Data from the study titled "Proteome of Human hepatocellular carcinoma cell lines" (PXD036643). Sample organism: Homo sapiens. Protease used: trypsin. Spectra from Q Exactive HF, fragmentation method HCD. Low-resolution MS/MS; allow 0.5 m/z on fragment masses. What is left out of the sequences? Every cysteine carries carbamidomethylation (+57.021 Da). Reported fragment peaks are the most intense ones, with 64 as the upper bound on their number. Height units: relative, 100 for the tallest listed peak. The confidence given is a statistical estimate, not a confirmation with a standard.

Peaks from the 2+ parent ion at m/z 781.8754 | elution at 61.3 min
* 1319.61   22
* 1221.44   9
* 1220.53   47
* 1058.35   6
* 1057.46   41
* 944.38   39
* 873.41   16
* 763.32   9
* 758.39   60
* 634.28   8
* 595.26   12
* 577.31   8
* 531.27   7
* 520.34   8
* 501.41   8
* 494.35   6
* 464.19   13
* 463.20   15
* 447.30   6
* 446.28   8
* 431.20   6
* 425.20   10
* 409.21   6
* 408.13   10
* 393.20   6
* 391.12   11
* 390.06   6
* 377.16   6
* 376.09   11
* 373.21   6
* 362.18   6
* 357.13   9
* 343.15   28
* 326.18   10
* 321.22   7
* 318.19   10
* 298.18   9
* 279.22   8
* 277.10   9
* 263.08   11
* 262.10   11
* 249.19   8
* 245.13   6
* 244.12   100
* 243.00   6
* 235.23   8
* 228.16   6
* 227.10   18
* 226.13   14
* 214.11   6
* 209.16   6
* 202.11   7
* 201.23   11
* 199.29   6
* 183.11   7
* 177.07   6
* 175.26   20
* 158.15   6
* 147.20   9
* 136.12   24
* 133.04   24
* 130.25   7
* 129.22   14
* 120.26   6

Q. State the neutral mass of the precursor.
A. 1561.736 Da, calculated as (m/z − 1.00728) × 2.

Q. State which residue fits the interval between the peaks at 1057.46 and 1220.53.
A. The observed gap, 163.07, agrees with the residue mass of tyrosine (Y), 163.06.

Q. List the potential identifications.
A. DQVYLADYGLSYR
Reliability: 99%

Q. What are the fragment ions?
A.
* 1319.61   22 [y11]
* 1221.44   9 [y10+i]
* 1220.53   47 [y10]
* 1058.35   6 [y9+i]
* 1057.46   41 [y9]
* 944.38   39 [y8]
* 873.41   16 [y7]
* 763.32   9 [none]
* 758.39   60 [y6]
* 634.28   8 [none]
* 595.26   12 [y5]
* 577.31   8 [y5-H2O]
* 531.27   7 [none]
* 520.34   8 [none]
* 501.41   8 [none]
* 494.35   6 [none]
* 464.19   13 [none]
* 463.20   15 [none]
* 447.30   6 [none]
* 446.28   8 [none]
* 431.20   6 [none]
* 425.20   10 [y3]
* 409.21   6 [none]
* 408.13   10 [y3-NH3]
* 393.20   6 [none]
* 391.12   11 [none]
* 390.06   6 [none]
* 377.16   6 [none]
* 376.09   11 [none]
* 373.21   6 [none]
* 362.18   6 [none]
* 357.13   9 [none]
* 343.15   28 [b3]
* 326.18   10 [b3-NH3]
* 321.22   7 [y2-NH3]
* 318.19   10 [none]
* 298.18   9 [none]
* 279.22   8 [none]
* 277.10   9 [none]
* 263.08   11 [none]
* 262.10   11 [none]
* 249.19   8 [none]
* 245.13   6 [none]
* 244.12   100 [b2]
* 243.00   6 [none]
* 235.23   8 [none]
* 228.16   6 [none]
* 227.10   18 [b2-NH3]
* 226.13   14 [b2-H2O]
* 214.11   6 [none]
* 209.16   6 [none]
* 202.11   7 [none]
* 201.23   11 [none]
* 199.29   6 [none]
* 183.11   7 [none]
* 177.07   6 [none]
* 175.26   20 [y1]
* 158.15   6 [y1-NH3]
* 147.20   9 [none]
* 136.12   24 [Y immonium]
* 133.04   24 [none]
* 130.25   7 [none]
* 129.22   14 [none]
* 120.26   6 [none]